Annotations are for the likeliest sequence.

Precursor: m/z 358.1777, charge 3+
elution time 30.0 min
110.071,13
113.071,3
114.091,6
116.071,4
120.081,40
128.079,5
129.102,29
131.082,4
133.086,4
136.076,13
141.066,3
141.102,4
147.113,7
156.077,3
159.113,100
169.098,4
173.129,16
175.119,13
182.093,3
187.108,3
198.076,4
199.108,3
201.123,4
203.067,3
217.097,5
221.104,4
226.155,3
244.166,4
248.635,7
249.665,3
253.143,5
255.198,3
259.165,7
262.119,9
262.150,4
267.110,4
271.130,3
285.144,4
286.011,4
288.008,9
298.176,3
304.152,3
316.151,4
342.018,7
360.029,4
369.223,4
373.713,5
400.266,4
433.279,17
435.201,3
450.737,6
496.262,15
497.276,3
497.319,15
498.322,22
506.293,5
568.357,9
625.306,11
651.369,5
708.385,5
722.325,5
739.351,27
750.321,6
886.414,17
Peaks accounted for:
y1 +R 175.119
y2 +S 262.150
y4 +HP 496.262
y4^2 248.635
y5 +E 625.306
y6 +N 739.351
y7 +F 886.414
b2 +SV 187.108
y5-H2O^2 304.152
y6-NH3 722.325
y7-NH3^2 435.201
b2-H2O 169.098
a2 159.113
internal-FN 262.119
internal-EH 267.110
immonium H 110.071
immonium F 120.081
Proposed peptide: SVFNEHPSR
Est. probability: 99%
Close rivals: none
Elemental formula: C46H69N15O15 | Calculated monoisotopic mass: 1071.5098 Da | Mass error: +1.4 ppm | Backbone bonds with an ion: 6 of 8 | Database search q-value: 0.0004 | Neutral mass: 1071.511 Da

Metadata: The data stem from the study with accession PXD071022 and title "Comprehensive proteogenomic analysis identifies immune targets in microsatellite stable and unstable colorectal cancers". The biological source of the sample is Homo sapiens. No enzymatic digestion preceded the measurement of these peptides. Instrument for these spectra: Orbitrap Ascend.